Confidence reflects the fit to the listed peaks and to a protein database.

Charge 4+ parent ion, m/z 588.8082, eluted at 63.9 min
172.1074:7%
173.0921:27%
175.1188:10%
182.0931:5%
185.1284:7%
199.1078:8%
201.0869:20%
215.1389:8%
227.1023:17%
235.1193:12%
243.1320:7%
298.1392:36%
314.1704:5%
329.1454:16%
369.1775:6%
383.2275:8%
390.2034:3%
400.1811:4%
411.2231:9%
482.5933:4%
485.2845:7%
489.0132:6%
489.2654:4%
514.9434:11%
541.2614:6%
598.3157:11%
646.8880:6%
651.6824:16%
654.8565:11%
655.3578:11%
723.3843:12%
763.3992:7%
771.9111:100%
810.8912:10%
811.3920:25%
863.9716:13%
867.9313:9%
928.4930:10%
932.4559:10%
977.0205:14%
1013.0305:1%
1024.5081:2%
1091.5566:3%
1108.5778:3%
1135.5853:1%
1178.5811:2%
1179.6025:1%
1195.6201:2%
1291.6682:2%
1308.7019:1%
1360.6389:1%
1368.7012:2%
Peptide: AEQAPEALPHLSPEALGYFRR
How sure: almost certain, 99%
Not ruled out: none found
Modifications: none | Molecular formula: C106H162N30O31 | Calculated mass: 2351.2022 Da | Matched intensity: 75% | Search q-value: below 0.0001 | Source protein: Nucleolar protein 9 (Nop9, Q8BMC4) | Protein's organism: Mus musculus | Neutral mass: 2351.204 Da | Stretches of unproven order: A1-E2, A7-L8, S12-R20
Ions assigned:
173.0921 → a(2)
175.1188 → y(1)
185.1284 → AL internal
199.1078 → PE-CO internal
201.0869 → b(2)
227.1023 → PE internal
235.1193 → PH internal
298.1392 → APE internal
314.1704 → EAL internal
329.1454 → b(3)
369.1775 → APEA internal
400.1811 → b(4)
411.2231 → PEAL internal
482.5933 → y(12)^3
514.9434 → y(13)^3
598.3157 → y(10)^2
651.6824 → y(17)^3
654.8565 → y(11)^2
655.3578 → y(11)^2 iso1
723.3843 → y(12)^2
763.3992 → y(13)-NH3^2
771.9111 → y(13)^2
863.9716 → y(15)^2
928.4930 → y(16)^2
977.0205 → y(17)^2
1091.5566 → y(9)-NH3
1195.6201 → y(10)
1291.6682 → y(11)-NH3
1308.7019 → y(11)

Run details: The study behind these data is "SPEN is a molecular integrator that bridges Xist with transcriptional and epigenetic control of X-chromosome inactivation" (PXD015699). Sample origin: Mus musculus. Recorded for this sample: material: nuclear extract; extract: GFP-trap immunoprecipitate. Enzyme used for proteolysis: trypsin. Mass spectrometer: Q Exactive HF-X. Fragmentation method: HCD.